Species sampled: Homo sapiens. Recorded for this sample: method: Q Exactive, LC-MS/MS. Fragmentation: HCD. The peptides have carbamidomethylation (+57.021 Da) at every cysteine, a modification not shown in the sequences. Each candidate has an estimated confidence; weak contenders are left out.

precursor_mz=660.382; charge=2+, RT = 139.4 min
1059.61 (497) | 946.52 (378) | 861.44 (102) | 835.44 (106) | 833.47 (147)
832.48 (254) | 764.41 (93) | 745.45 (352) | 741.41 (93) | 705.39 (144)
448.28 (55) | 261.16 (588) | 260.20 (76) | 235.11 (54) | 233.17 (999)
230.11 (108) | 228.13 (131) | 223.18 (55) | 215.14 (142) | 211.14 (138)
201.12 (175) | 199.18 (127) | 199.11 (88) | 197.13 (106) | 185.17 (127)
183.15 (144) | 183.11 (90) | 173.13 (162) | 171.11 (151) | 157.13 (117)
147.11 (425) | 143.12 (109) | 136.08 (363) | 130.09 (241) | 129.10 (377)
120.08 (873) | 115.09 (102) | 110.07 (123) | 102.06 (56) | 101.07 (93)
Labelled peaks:
mz,ion
120.08,Imm-F
129.10,y1-H2O+
130.09,y1-NH3+
147.11,y1+
171.11,internal PT-CO
173.13,internal TV-CO
183.11,internal TV-H2O
199.11,internal PT
201.12,internal TV
228.13,internal LN
233.17,a2+
260.20,y2+
261.16,b2+
448.28,y4+
745.45,y7+
832.48,y8+
946.52,y9+
1059.61,y10+
Suggested sequence: FILNSPTVTSIK
Est. probability: 99%
Chemical formula: C61H102N14O18; Monoisotopic mass: 1318.7497 Da; Explained intensity: 69%; Bond coverage: 7 of 11; From protein: Peroxisomal acyl-coenzyme A oxidase 1 (ACOX1, Q15067); Protein positions: 163-174; Neutral mass: 1318.749 Da